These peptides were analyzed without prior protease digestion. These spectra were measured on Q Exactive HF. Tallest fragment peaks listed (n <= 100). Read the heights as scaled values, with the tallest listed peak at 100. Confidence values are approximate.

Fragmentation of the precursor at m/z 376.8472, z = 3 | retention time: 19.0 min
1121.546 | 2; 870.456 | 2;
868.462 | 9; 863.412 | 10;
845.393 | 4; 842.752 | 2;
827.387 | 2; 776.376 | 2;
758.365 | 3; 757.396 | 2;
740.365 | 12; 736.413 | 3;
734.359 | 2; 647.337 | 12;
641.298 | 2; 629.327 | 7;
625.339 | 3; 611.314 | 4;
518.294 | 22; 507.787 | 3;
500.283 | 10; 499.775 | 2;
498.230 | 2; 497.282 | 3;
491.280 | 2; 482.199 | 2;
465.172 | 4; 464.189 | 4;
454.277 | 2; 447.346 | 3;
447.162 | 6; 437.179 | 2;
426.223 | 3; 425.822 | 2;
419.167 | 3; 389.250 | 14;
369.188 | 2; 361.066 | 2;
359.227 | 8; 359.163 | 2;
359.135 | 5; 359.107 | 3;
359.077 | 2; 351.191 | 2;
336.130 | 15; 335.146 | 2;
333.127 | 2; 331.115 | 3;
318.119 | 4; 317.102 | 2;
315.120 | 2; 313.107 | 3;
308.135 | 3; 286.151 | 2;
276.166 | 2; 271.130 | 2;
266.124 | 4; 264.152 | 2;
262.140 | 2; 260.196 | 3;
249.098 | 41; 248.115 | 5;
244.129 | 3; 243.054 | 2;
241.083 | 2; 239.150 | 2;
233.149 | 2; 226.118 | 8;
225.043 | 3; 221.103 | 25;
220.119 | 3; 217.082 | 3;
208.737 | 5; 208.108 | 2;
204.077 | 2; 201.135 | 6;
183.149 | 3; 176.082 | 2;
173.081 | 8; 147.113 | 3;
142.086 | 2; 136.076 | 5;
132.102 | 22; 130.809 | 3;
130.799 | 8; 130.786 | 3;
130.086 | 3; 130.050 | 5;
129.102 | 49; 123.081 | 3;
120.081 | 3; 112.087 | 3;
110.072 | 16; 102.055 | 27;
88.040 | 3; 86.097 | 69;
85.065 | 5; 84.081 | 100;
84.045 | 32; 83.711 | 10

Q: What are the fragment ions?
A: 132.102 -> y1 +L | 233.149 -> y2 +T | 389.250 -> y3 +R | 518.294 -> y4 +E | 647.337 -> y5 +E | 776.376 -> y6 +E | 863.412 -> y7 +S | 266.124 -> b2 +QH | 482.199 -> b4 +SE | 500.283 -> y4-H2O | 629.327 -> y5-H2O | 758.365 -> y6-H2O | 845.393 -> y7-H2O | 248.115 -> b2-H2O | 249.098 -> b2-NH3 | 335.146 -> b3-H2O | 336.130 -> b3-NH3 | 464.189 -> b4-H2O | 465.172 -> b4-NH3 | 84.045 -> E-H2O immonium | 86.097 -> L/I immonium | 102.055 -> E immonium | 110.072 -> H immonium | 112.087 -> R-NH3 immonium

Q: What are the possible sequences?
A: QHSEEERTL (prob. 99%)

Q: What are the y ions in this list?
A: y1, y2, y3, y4, y5, y6 and y7.

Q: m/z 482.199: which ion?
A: m/z 482.199 is due to b4, that is, the first 4 residues (QHSE), charge 1+.

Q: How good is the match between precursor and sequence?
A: Referenced to the computed m/z of 376.8475, the error is -0.8 ppm.

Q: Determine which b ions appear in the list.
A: b2 and b4.